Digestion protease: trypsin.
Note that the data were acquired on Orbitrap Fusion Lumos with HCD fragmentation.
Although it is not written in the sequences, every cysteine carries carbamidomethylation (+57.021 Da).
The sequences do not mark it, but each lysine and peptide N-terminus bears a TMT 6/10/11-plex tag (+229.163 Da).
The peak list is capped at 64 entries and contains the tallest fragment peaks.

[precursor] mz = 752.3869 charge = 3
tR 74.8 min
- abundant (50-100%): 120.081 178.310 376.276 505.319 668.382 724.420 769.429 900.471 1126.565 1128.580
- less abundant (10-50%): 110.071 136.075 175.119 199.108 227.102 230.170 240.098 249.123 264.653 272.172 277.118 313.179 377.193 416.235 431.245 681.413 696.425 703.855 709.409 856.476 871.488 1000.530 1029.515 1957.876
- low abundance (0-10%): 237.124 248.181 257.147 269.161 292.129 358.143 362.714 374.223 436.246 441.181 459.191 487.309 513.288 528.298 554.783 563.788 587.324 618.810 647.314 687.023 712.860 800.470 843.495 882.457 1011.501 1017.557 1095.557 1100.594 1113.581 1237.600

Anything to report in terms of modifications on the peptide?
Yes. To report: oxidation on P9.

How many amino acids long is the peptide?
A total of 15 residues.

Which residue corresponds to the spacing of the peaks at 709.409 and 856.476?
That is a gap of 147.067, so it matches phenylalanine (F) (residue mass 147.068).

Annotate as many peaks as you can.
120.081: immonium F
136.075: immonium Y
230.170: tag ion
376.276: y1
416.235: b2
487.309: y2-H2O
505.319: y2
513.288: b3
668.382: y3
681.413: a5
709.409: b5
769.429: y4
856.476: b6
882.457: y5-H2O
900.471: y5
1011.501: y6-H2O
1029.515: y6
1113.581: b8

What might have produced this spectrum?
EGPPVFEQP(+15.99)EMTYEK
Confidence: 0.95
Other candidates: EGPPVFEQPEM(+15.99)TYEK - 0.05
Same sequence; the site is what is uncertain.

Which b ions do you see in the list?
b2, b3, b5, b6 and b8.

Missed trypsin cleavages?
Zero missed sites.

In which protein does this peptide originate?
Ribulose bisphosphate carboxylase/oxygenase activase, chloroplastic (RCA, P10896), residues 378 to 392; it is shared, with other genes numbering 1.